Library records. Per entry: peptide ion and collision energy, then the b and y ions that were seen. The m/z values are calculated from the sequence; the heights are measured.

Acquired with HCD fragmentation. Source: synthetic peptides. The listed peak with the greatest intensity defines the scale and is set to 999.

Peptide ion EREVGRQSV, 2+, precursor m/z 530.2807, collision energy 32
118.086	60	y1
205.118	100	y2
286.151	100	b2
333.177	20	y3
364.196	250	b6^2+
415.194	80	b3
428.225	90	b7^2+
465.759	999	y8^2+
471.741	360	b8^2+
514.262	70	b4
546.299	230	y5
571.283	30	b5
645.368	180	y6
727.385	30	b6
774.410	330	y7

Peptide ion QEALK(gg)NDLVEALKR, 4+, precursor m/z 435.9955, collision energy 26
175.119	60	y1
244.171	100	y4^2+
258.108	80	b2
303.214	70	y2
308.692	100	y5^2+
329.146	70	b3
342.687	30	b5^2+
353.205	20	y9^3+
358.227	440	y6^2+
414.769	609	y7^2+
416.298	80	y3
433.917	260	y10^3+
442.230	120	b4
471.612	100	y11^3+
472.282	609	y8^2+
487.335	230	y4
495.291	130	y12^3+
529.304	999	y9^2+
538.305	30	y13^3+
616.378	589	y5
650.373	140	y10^2+
684.367	30	b5
715.446	280	y6
828.530	50	y7

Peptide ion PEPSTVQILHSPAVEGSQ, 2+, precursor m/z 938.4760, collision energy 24
147.076	330	y1
227.103	410	b2
234.108	150	y2
291.130	140	y3
411.187	40	b4
420.173	350	y4
512.235	50	b5
519.241	140	y5
611.304	110	b6
679.359	110	b13^2+
687.331	320	y7
728.893	90	b14^2+
739.362	90	b7
774.363	290	y8
793.415	290	b15^2+
821.925	120	b16^2+
825.428	999	y16^2+
852.446	200	b8
865.441	290	b17^2+
911.422	280	y9
965.530	160	b9
1024.506	230	y10
1102.589	210	b10
1137.590	110	y11
1189.621	210	b11
1265.648	160	y12
1357.711	100	b13
1364.717	70	y13
1456.779	230	b14
1465.765	50	y14
1585.822	60	b15
1649.849	180	y16

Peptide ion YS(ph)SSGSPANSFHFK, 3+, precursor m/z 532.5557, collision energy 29
147.113	280	y1
294.181	300	y2
331.069	90	b2
333.174	40	y5^2+
390.195	90	y6^2+
431.240	260	y3
474.240	999	y8^2+
517.756	110	y9^2+
546.267	100	y10^2+
578.309	210	y4
589.783	140	y11^2+
649.187	90	b6
665.341	490	y5
779.383	869	y6
850.421	380	y7
947.473	899	y8
1034.505	30	y9
1091.527	80	y10

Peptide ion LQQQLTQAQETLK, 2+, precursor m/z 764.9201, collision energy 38
147.113	290	y1
242.150	999	b2
260.197	200	y2
361.245	380	y3
370.208	370	b3
490.287	300	y4
498.267	130	b4
611.351	30	b5
618.346	280	y5
689.383	589	y6
817.441	260	y7
918.489	679	y8
1031.573	380	y9
1159.632	110	y10
1287.690	100	y11